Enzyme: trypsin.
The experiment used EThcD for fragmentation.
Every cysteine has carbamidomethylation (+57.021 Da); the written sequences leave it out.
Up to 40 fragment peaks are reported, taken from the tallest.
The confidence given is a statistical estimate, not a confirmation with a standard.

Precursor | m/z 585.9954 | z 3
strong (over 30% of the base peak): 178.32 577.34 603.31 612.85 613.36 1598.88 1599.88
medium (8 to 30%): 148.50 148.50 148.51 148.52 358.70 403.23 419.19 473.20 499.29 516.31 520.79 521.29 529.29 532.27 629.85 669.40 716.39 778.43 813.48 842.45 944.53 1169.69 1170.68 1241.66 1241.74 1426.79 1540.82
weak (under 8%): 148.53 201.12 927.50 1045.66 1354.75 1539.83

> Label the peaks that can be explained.
- 419.19: y_3+ +DER
- 532.27: y_4+ +L
- 603.31: y_5+ +A
- 716.39: y_6+ +L
- 358.70: y_6++
- 529.29: y_9++ +PMI
- 778.43: y_14++
- 1241.66: z_11+
- 1354.75: z_12+ +L
- 1539.83: z_14+ +NA
- 201.12: b_2+ +SL
- 499.29: b_5+ +NAL
- 927.50: b_9+
- 403.23: c_4+
- 516.31: c_5+ +L
- 813.48: c_8+ +SLP
- 944.53: c_9+ +M
- 1170.68: c_11+ +IL
- 1598.88: c_15+
- 1426.79: z_13+H+
- 1169.69: c_11-H+
- 1540.82: z_14+ iso1
- 1599.88: c_15+ iso1

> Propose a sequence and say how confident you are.
SLNALSLPMILALDER
Chance of being right: 0.99
Next best: none

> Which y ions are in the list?
y3, y4, y5, y6, y9 and y14.

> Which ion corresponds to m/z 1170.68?
Peak at m/z 1170.68, assigned c_11+: the first 11 residues (SLNALSLPMIL), charge 1+.

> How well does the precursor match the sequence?
The calculated m/z comes out at 585.9940, for an error of +2.5 ppm.